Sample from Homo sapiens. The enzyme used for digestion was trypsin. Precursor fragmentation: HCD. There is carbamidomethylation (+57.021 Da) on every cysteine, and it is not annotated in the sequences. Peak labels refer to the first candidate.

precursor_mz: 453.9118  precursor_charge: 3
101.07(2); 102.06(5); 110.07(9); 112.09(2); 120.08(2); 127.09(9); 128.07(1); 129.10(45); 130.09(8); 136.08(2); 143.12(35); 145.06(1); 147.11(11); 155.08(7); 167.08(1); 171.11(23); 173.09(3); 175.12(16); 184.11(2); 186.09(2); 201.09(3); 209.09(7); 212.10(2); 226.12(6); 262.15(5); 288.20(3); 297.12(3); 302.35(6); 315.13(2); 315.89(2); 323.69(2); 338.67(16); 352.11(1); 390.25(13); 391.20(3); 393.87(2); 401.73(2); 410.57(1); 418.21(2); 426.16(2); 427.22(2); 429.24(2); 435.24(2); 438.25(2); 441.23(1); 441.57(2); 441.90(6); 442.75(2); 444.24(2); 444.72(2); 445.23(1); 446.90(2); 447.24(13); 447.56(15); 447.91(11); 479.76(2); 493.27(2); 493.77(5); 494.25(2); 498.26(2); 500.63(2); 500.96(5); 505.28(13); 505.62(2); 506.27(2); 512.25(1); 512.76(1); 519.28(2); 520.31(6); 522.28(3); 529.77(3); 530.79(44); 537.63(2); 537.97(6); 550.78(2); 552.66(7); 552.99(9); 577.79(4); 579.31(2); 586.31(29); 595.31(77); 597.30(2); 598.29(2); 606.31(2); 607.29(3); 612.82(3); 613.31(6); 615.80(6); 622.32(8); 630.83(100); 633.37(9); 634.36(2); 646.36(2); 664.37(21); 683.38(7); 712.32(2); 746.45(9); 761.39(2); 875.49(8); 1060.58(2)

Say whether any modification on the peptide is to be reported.
No.

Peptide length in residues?
12 residues long.

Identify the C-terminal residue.
Arginine (R).

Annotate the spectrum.
y1 175.12, y2 262.15, y3 390.25, y4 505.28, y5 633.37, y6 746.45, y7 875.49, y7^2 438.25, y9 1060.58, y9^2 530.79, y10^2 595.31, y11^2 630.83, b2 171.11, y8-H2O^2 493.27, y8-NH3^2 493.77, y9-NH3^2 522.28, y10-H2O^2 586.31, y11-NH3^2 622.32, a2 143.12, p-H2O^3 447.91, internal AE-CO 173.09, internal GQ 186.09, internal AE 201.09, internal EGQ-H2O 297.12, internal EGQ 315.13, Imm-Q 101.07, Imm-E 102.06, Imm-R-NH3 112.09

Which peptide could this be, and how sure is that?
VAEGQELKDKSR
ID confidence: 99%
Runners-up: n/a

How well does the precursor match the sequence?
Taking 453.9124 as the calculated m/z, the error equals -1.3 ppm.

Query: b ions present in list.
b2.

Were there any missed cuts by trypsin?
Uncut after K8 and K10; total 2.